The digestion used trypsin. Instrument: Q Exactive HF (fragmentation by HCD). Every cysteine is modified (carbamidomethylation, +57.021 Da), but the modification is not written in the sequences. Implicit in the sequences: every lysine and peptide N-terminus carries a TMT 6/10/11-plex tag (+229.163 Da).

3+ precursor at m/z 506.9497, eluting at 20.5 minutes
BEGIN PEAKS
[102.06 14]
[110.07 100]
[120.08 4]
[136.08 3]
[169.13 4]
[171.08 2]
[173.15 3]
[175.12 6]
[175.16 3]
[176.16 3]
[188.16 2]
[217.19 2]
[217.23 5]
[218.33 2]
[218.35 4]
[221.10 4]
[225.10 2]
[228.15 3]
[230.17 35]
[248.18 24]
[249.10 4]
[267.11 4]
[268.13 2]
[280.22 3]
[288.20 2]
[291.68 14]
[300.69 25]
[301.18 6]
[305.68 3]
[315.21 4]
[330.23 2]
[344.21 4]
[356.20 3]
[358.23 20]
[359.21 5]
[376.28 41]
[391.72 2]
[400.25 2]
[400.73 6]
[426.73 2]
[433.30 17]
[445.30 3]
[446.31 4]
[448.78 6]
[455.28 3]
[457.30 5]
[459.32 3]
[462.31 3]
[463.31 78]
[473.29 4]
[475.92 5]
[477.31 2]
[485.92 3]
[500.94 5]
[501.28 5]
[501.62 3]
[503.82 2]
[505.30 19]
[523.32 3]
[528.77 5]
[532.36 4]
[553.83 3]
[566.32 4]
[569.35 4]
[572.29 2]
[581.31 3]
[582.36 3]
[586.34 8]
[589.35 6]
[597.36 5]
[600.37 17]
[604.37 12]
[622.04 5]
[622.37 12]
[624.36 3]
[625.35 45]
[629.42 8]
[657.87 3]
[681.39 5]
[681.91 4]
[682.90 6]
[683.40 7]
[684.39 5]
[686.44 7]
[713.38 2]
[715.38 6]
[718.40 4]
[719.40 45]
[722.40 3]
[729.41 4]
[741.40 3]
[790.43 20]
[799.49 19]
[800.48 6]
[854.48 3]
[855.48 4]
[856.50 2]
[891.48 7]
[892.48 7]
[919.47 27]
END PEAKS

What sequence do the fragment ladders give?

The neutral mass of the precursor (m/z 506.9497, 3+) is 1517.827 Da.

y series from the C-terminal end, starting value H2O + H+ (19.018):
y1 376.28: +357.26 = K(+229.16)
y2 463.31: +87.03 = S
y3 600.37: +137.06 = H
y4 729.41: +129.04 = E
From the last y ion to the intact peptide (MH+): 789.42 = an open gap

b series, N-terminal residue first, counted from a proton (1.007):
b1 358.23: +357.22 = Q with the terminal +229.16
b2 505.30: +147.07 = F
b3 604.37: +99.07 = V
b4 719.40: +115.03 = D
b5 790.43: +71.03 = A
b6 919.47: +129.04 = E
What is left from the last b ion to MH+ less water: 581.35 = an open gap

The peptide QFVDAEHSK is the match, with a theoretical mass of 1517.824 Da.

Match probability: 99%
Marked peaks: 102.06 = E immonium | 110.07 = H immonium | 120.08 = F immonium | 225.10 = internal HS | 230.17 = tag ion | 249.10 = internal EH-H2O | 267.11 = internal EH | 291.68 = y3-H2O++ | 300.69 = y3++ | 330.23 = a1 | 356.20 = y4-H2O++ | 358.23 = b1 | 376.28 = y1 | 391.72 = y5-H2O++ | 400.73 = y5++ | 445.30 = y2-H2O | 463.31 = y2 | 477.31 = a2 | 500.94 = parent-H2O+++ | 501.28 = parent-NH3+++ | 505.30 = b2 | 528.77 = b7++ | 572.29 = b8++ | 581.31 = y8++ | 582.36 = y3-H2O | 600.37 = y3 | 604.37 = b3 | 719.40 = b4 | 729.41 = y4 | 790.43 = b5 | 891.48 = a6 | 892.48 = a6 iso1 | 919.47 = b6